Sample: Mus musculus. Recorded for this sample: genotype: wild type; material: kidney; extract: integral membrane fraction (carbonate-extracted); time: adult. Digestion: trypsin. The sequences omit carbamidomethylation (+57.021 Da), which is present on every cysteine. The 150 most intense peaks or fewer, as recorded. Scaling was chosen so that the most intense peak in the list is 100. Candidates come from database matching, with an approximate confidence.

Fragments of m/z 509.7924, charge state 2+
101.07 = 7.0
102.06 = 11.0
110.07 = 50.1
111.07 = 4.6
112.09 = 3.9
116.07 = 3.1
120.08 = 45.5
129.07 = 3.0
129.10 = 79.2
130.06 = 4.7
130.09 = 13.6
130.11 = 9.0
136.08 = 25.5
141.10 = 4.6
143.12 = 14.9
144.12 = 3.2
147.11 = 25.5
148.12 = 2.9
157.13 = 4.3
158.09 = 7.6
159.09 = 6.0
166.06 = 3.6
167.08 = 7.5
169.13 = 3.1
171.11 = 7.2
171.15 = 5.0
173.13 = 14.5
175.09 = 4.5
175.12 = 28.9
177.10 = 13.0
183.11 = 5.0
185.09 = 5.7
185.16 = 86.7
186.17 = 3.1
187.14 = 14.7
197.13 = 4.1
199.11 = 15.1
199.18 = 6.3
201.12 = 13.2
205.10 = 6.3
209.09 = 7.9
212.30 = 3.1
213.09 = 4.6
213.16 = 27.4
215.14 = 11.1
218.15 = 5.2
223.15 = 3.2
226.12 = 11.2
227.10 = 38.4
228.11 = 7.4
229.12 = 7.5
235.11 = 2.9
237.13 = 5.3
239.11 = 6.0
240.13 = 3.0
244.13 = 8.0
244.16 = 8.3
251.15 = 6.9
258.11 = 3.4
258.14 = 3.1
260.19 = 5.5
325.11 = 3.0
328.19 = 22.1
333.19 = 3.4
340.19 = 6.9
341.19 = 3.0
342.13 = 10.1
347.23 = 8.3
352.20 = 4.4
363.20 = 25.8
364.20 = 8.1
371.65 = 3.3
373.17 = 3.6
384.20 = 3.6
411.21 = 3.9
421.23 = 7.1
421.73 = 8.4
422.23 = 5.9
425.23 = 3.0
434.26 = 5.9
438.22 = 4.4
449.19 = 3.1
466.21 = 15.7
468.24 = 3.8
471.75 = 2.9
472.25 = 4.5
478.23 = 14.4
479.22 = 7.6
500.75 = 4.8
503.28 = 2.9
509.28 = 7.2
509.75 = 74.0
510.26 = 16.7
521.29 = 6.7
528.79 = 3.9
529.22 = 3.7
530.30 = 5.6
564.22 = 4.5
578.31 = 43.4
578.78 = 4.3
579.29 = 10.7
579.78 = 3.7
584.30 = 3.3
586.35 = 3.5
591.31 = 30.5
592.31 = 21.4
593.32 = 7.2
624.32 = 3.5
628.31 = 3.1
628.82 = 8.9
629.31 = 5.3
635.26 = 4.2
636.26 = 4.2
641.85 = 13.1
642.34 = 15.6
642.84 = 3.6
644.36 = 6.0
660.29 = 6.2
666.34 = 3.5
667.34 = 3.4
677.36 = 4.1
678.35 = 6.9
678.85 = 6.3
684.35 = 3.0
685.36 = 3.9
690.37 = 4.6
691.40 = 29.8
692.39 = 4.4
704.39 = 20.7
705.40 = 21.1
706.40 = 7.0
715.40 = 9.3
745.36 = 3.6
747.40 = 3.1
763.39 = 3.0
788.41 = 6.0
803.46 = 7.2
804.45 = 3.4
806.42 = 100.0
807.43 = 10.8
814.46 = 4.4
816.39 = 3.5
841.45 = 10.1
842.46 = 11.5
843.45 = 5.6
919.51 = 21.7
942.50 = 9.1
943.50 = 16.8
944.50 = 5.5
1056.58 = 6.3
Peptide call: VLDLGSSSLK [near certain]
Error: -0.4 ppm
Intensity explained: 32%
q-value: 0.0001
Species: Mus musculus
Peak annotations: [(129.10, "y1-H2O"), (130.09, "y1-NH3"), (130.11, "y1-H2O isotope"), (147.11, "y1"), (148.12, "y1 isotope"), (185.16, "a2"), (186.17, "a2 isotope"), (213.16, "b2"), (240.13, "int(LGS-H2O)"), (258.14, "int(LGS)"), (260.19, "y2"), (328.19, "b3"), (347.23, "y3"), (373.17, "int(DLGS)"), (434.26, "y4"), (503.28, "y5-H2O"), (521.29, "y5"), (578.31, "y6"), (691.40, "y7"), (788.41, "y8-H2O"), (806.42, "y8"), (807.43, "y8 isotope"), (919.51, "y9")]